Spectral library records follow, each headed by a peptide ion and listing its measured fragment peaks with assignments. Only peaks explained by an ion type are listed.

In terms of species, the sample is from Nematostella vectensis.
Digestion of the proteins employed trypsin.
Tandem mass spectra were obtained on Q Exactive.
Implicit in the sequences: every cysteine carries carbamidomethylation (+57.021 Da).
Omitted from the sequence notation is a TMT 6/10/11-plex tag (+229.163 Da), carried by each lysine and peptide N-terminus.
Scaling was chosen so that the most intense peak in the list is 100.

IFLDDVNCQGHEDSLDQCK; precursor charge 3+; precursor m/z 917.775
Peak: 110.0711, Intensity: 83 = immonium H
Peak: 133.0424, Intensity: 17 = immonium C(cam)
Peak: 167.0921, Intensity: 20 = GH-28 internal
Peak: 195.0867, Intensity: 12 = GH internal
Peak: 230.1692, Intensity: 100 = whole tag
Peak: 315.2579, Intensity: 23 = a1
Peak: 343.2526, Intensity: 40 = b1
Peak: 376.2742, Intensity: 31 = y1
Peak: 490.3207, Intensity: 23 = b2
Peak: 536.3045, Intensity: 26 = y2
Peak: 603.4035, Intensity: 14 = b3
Peak: 647.3354, Intensity: 12 = y3-17
Peak: 664.3617, Intensity: 49 = y3
Peak: 718.4300, Intensity: 28 = b4
Peak: 779.3881, Intensity: 34 = y4
Peak: 833.4567, Intensity: 68 = b5
Peak: 892.4732, Intensity: 16 = y5
Peak: 932.5253, Intensity: 28 = b6
Peak: 979.5030, Intensity: 32 = y6
Peak: 1046.5682, Intensity: 24 = b7
Peak: 1094.5293, Intensity: 32 = y7
Peak: 1223.5696, Intensity: 28 = y8
Peak: 1334.6555, Intensity: 13 = b9
Peak: 1360.6298, Intensity: 14 = y9
Peak: 1391.6753, Intensity: 21 = b10
Peak: 1417.6493, Intensity: 16 = y10
Peak: 1657.7765, Intensity: 11 = b12
Peak: 1772.8008, Intensity: 14 = b13
Confidence: 0.99

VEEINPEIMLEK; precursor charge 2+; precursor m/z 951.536
Peak: 227.1015, Intensity: 8 = PE internal
Peak: 230.1691, Intensity: 100 = whole tag
Peak: 301.2421, Intensity: 25 = a1
Peak: 329.2369, Intensity: 32 = b1
Peak: 340.1848, Intensity: 7 = PEI internal
Peak: 376.2740, Intensity: 52 = y1
Peak: 430.2844, Intensity: 8 = a2
Peak: 458.2791, Intensity: 33 = b2
Peak: 505.3157, Intensity: 27 = y2
Peak: 559.3260, Intensity: 19 = a3
Peak: 587.3212, Intensity: 81 = b3
Peak: 618.3995, Intensity: 23 = y3
Peak: 672.4096, Intensity: 13 = a4
Peak: 700.4045, Intensity: 43 = b4
Peak: 749.4390, Intensity: 29 = y4
Peak: 786.4514, Intensity: 11 = a5
Peak: 814.4469, Intensity: 66 = b5
Peak: 862.5223, Intensity: 16 = y5
Peak: 1040.5405, Intensity: 27 = b7
Peak: 1088.6172, Intensity: 57 = y7
Peak: 1153.6240, Intensity: 15 = b8
Peak: 1202.6609, Intensity: 21 = y8
Peak: 1284.6635, Intensity: 11 = b9
Peak: 1315.7433, Intensity: 10 = y9
Peak: 1397.7500, Intensity: 6 = b10
Peak: 1444.7837, Intensity: 8 = y10
Peak: 1526.7909, Intensity: 7 = b11
Peak: 1573.8263, Intensity: 9 = y11
Confidence: 0.99

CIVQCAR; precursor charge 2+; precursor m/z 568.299
Peak: 101.0708, Intensity: 13 = immonium Q
Peak: 112.0867, Intensity: 14 = immonium R-17
Peak: 133.0423, Intensity: 23 = immonium C(cam)
Peak: 158.0917, Intensity: 24 = y1-17
Peak: 175.1181, Intensity: 75 = y1
Peak: 229.1284, Intensity: 15 = y2-17
Peak: 230.1691, Intensity: 100 = whole tag
Peak: 246.1547, Intensity: 11 = y2
Peak: 362.2039, Intensity: 21 = a1
Peak: 389.1582, Intensity: 16 = y3-17
Peak: 390.1987, Intensity: 44 = b1
Peak: 475.2881, Intensity: 12 = a2
Peak: 503.2827, Intensity: 50 = b2
Peak: 534.2429, Intensity: 10 = y4
Peak: 602.3501, Intensity: 56 = b3
Peak: 633.3099, Intensity: 20 = y5
Peak: 730.4082, Intensity: 42 = b4
Peak: 746.3942, Intensity: 28 = y6
Peak: 890.4382, Intensity: 15 = b5
Confidence: 0.99

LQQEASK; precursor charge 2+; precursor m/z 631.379
Peak: 101.0709, Intensity: 3 = immonium Q
Peak: 102.0550, Intensity: 3 = immonium E
Peak: 230.1693, Intensity: 100 = whole tag
Peak: 315.2581, Intensity: 23 = a1
Peak: 343.2529, Intensity: 38 = b1
Peak: 376.2744, Intensity: 24 = y1
Peak: 471.3110, Intensity: 25 = b2
Peak: 791.4426, Intensity: 21 = y5
Peak: 858.4875, Intensity: 3 = a6
Peak: 886.4792, Intensity: 8 = b6
Peak: 901.4908, Intensity: 5 = y6-18
Peak: 919.5005, Intensity: 23 = y6
Confidence: 0.85